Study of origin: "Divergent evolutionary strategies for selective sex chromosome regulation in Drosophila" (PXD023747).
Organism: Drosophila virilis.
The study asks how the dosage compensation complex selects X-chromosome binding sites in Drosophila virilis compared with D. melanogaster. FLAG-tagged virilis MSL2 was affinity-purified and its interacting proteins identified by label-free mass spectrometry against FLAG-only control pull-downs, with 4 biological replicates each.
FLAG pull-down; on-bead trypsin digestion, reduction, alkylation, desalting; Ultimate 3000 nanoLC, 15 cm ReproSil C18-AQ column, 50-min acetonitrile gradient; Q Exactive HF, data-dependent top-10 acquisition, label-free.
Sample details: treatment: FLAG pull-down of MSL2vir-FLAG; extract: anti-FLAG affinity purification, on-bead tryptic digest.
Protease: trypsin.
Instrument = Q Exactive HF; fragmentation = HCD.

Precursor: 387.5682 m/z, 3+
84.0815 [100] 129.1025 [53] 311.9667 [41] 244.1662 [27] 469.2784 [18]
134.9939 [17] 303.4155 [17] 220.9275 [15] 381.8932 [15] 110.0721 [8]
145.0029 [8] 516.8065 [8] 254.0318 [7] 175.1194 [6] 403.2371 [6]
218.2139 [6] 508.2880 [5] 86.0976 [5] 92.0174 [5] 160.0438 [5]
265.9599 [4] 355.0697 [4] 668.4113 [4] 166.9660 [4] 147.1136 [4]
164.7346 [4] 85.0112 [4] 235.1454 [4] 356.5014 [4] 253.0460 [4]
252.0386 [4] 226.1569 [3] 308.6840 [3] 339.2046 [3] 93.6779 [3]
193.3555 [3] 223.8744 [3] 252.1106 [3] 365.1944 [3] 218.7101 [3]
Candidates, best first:
* KLNHAKPQPK (very strong)
Mods: none; Formula: C52H89N17O13; Theoretical neutral mass: 1159.6826 Da; Precursor error: +0.2 ppm; Cleavages seen: 6 of 9; Protein: RRM domain-containing protein (Dvir\GJ23050, B4M178); Observed mass: 1159.683 Da; Order not shown by the fragments: L2-N3, A5-K6, P7-Q8
What each peak is:
84.0815 [100](K-NH3 immonium) 129.1025 [53](y1-H2O) 311.9667 [41](?) 244.1662 [27](y2) 469.2784 [18](y4)
134.9939 [17](?) 303.4155 [17](?) 220.9275 [15](?) 381.8932 [15](p-NH3^3) 110.0721 [8](H immonium)
145.0029 [8](?) 516.8065 [8](y9^2) 254.0318 [7](?) 175.1194 [6](?) 403.2371 [6](y7^2)
218.2139 [6](?) 508.2880 [5](y9-NH3^2) 86.0976 [5](L/I immonium) 92.0174 [5](?) 160.0438 [5](?)
265.9599 [4](?) 355.0697 [4](?) 668.4113 [4](y6) 166.9660 [4](?) 147.1136 [4](y1)
164.7346 [4](?) 85.0112 [4](?) 235.1454 [4](y4^2) 356.5014 [4](?) 253.0460 [4](?)
252.0386 [4](?) 226.1569 [3](y2-H2O) 308.6840 [3](?) 339.2046 [3](b3-NH3) 93.6779 [3](?)
193.3555 [3](?) 223.8744 [3](?) 252.1106 [3](?) 365.1944 [3](int. LNH) 218.7101 [3](?)